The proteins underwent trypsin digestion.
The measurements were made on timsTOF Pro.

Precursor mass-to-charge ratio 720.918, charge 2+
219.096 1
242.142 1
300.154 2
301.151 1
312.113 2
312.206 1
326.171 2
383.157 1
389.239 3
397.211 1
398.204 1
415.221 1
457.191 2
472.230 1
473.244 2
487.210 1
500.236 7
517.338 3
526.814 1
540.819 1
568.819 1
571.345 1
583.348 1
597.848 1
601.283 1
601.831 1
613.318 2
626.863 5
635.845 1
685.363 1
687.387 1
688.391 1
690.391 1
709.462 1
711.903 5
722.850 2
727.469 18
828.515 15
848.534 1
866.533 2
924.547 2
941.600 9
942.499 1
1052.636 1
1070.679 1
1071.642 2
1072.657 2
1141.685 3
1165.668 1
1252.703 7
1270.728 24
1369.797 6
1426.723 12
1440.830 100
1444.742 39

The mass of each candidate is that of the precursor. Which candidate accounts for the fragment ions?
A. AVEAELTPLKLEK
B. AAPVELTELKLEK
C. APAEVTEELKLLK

A, that is, AVEAELTPLKLEK. For the b and y ions, the match counts are 14 for A, 5 for B and 2 for C.

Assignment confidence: high, 99%
Peak assignments:
y3: 389.24
y4: 517.34
y6: 727.47
y7: 828.52
y8: 941.60
y10: 1141.69
y10 2+: 571.35
y11: 1270.73
y12: 1369.80
b3: 300.15
b5: 500.24
b6: 613.32
b11: 1165.67
b11 2+: 583.35
y6-H2O: 709.46
y9-H2O: 1052.64
y9-H2O 2+: 526.81
y11-H2O: 1252.70
y11-H2O 2+: 626.86
precursor-H2O 2+: 711.90
precursor: 1440.83
int. AELT: 415.22